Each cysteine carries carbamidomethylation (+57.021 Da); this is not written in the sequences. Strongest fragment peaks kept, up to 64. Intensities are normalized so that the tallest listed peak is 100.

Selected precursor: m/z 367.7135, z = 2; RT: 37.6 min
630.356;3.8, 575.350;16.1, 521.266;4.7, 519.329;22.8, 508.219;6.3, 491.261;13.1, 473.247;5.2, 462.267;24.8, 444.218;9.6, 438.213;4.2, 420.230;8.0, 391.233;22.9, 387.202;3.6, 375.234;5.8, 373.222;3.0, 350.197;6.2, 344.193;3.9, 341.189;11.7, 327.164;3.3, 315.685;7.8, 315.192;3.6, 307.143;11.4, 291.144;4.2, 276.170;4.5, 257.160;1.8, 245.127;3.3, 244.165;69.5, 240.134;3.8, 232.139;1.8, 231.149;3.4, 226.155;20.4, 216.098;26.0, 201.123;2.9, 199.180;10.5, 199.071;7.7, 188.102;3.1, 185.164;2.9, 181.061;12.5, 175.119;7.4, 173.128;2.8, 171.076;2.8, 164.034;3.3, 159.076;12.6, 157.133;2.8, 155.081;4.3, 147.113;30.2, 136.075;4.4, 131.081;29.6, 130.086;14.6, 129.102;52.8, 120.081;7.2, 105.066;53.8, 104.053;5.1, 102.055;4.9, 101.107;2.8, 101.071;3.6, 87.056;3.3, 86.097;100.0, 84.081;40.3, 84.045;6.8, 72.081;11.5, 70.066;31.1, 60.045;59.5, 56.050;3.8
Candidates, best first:
#1 KASGFPK | 0.75
#2 something unlisted | 0.25
Measured neutral mass: 733.412 Da
Matched peaks: 60.045 -> imm(S) | 70.066 -> imm(P) | 84.081 -> imm(K-NH3) | 101.107 -> a1 | 120.081 -> imm(F) | 129.102 -> y1-H2O | 130.086 -> y1-NH3 | 147.113 -> y1 | 216.098 -> int(ASG) | 226.155 -> y2-H2O | 244.165 -> y2 | 327.164 -> b4-NH3 | 344.193 -> b4 | 373.222 -> y3-H2O | 391.233 -> y3 | 473.247 -> b5-H2O | 491.261 -> b5

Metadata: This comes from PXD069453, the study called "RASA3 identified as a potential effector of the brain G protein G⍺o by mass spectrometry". The sample material stems from Mus musculus. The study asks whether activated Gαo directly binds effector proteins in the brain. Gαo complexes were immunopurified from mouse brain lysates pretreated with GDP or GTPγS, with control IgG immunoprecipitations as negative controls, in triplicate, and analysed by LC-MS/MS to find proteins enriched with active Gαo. The sample: material: whole brain lysate immunoprecipitate; treatment: anti-Gαo IP, GTPγS; dose: 100 µM nucleotide; extract: gel plug in-gel tryptic digest. Proteins were proteolysed with trypsin. MS used: Q Exactive Plus.